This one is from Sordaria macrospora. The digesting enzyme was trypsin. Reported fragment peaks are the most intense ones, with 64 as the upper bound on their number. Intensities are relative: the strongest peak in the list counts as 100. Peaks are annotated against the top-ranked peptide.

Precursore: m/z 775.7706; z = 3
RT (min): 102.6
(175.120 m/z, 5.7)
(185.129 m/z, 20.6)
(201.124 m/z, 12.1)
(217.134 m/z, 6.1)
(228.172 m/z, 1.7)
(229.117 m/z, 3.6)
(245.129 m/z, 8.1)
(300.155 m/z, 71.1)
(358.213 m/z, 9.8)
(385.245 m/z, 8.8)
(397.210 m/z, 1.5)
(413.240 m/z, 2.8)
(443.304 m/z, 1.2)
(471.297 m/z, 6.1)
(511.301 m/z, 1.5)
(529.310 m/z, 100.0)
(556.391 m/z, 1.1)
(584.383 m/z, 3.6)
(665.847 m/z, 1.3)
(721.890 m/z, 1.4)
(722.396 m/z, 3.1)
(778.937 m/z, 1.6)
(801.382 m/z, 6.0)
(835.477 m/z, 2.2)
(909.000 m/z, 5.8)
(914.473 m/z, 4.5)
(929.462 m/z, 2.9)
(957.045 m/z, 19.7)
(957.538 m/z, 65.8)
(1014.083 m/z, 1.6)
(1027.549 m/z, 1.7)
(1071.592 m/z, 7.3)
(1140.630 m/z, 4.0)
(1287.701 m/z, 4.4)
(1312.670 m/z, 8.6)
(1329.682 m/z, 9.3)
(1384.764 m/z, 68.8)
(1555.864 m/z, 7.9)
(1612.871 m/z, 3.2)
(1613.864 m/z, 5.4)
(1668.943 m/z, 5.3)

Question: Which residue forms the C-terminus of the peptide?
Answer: Arginine, written R.

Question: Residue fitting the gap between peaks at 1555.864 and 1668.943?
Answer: The interval measures 113.079 and matches leucine or isoleucine (L/I), residue mass 113.084.

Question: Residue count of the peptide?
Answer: The peptide is 21 residues long.

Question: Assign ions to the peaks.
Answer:
175.12 → y1 +R
529.31 → y5
929.46 → y9
1329.68 → y12 +PFR
721.89 → y13²⁺ +L
1555.86 → y14 +L
1668.94 → y15 +L
957.05 → y17²⁺ +PF
185.13 → b2 +AL
300.16 → b3 +D
413.24 → b4 +I
511.30 → y5-H2O
1312.67 → y12-NH3
385.25 → a4
201.12 → internal LD-CO
217.13 → internal PF-CO
229.12 → internal LD
245.13 → internal PF
358.21 → internal IPF
471.30 → internal IPFL
584.38 → internal PFLLL

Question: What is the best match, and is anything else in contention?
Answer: ALDIPFLLLPFRPTSDPSAVR 99%

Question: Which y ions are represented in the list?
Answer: y1, y5, y9, y12, y13, y14, y15 and y17.

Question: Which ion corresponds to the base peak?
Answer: It is y5 at m/z 529.310: the last 5 residues (PSAVR), charge 1+.